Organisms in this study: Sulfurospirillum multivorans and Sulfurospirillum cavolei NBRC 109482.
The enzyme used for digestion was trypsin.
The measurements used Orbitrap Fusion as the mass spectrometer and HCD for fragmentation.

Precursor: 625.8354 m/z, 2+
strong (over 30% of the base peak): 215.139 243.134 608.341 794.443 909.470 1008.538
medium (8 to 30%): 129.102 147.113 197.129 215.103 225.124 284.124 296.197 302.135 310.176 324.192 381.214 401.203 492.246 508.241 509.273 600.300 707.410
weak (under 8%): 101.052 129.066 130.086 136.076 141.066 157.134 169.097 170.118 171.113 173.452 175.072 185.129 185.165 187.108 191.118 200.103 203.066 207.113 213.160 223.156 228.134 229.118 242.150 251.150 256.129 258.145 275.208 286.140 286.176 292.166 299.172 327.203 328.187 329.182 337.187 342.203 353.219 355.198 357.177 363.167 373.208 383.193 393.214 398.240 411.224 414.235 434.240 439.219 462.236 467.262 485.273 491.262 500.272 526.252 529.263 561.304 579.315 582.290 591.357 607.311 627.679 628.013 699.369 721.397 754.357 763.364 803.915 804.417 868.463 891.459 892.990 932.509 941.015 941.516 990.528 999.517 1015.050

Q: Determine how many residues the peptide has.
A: A total of 11 residues.

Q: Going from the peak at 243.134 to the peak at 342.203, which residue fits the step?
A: The gap amounts to 99.069; the matching residue is valine (V) at residue mass 99.068.

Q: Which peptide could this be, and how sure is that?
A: ELVDSVVQAYK - almost certain

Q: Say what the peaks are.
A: 129.102 y1-18 | 130.086 y1-17 | 136.076 Imm-Y | 147.113 y1 | 169.097 SV-18 internal | 175.072 DS-28 internal | 185.165 LV-28 internal | 187.108 SV internal | 200.103 QA internal | 203.066 DS internal | 213.160 LV internal | 215.103 VD internal | 215.139 a2 | 225.124 b2-18 | 228.134 VQ internal | 243.134 b2 | 284.124 VDS-18 internal | 286.176 SVV internal | 292.166 y2-18 | 299.172 VQA internal | 302.135 VDS internal | 310.176 y2 | 324.192 b3-18 | 327.203 VVQ internal | 328.187 LVD internal | 342.203 b3 | 363.167 QAY internal | 381.214 y3 | 398.240 VVQA internal | 401.203 VDSV internal | 414.235 SVVQ internal | 439.219 b4-18 | 462.236 VQAY internal | 491.262 y4-18 | 492.246 y4-17 | 509.273 y4 | 526.252 b5-18 | 608.341 y5 | 707.410 y6 | 794.443 y7 | 891.459 y8-18 | 909.470 y8 | 990.528 y9-18 | 1008.538 y9

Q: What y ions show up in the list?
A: y1, y2, y3, y4, y5, y6, y7, y8 and y9.